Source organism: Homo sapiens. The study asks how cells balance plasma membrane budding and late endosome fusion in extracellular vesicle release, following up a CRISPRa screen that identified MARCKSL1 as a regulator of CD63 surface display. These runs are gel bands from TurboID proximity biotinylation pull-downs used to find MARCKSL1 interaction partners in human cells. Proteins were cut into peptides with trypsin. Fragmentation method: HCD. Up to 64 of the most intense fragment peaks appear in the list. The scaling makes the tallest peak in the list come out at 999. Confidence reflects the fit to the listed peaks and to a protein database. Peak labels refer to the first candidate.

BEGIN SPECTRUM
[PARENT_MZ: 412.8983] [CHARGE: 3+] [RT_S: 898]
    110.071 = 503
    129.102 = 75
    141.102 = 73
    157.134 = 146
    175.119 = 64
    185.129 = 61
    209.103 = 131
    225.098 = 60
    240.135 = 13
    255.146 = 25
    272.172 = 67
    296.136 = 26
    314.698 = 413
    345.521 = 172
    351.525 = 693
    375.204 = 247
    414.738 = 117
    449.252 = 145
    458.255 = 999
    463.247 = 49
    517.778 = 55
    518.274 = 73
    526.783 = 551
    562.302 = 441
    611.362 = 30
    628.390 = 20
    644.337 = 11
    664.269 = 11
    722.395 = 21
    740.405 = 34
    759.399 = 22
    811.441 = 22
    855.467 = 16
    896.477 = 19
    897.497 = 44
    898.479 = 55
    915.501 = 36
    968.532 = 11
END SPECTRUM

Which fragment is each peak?
458.255 y8^2+ | 351.525 y9^3+ | 526.783 y9^2+ | 110.071 imm. H | 562.302 y10^2+ | 314.698 y5^2+ | 375.204 y10^3+ | 157.134 a2 | 449.252 y8-18^2+ | 209.103 int AH | 414.738 y7^2+ | 518.274 y9-17^2+ | 272.172 y2 | 175.119 y1 | 185.129 b2 | 225.098 int HS | 898.479 y8-17 | 517.778 y9-18^2+ | 897.497 y8-18 | 915.501 y8 | 740.405 y6-17 | 611.362 y5-17 | 296.136 int AHS | 255.146 y2-17 | 811.441 y7-17 | 628.390 y5

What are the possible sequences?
{"IAHSAETRVPR": 0.99}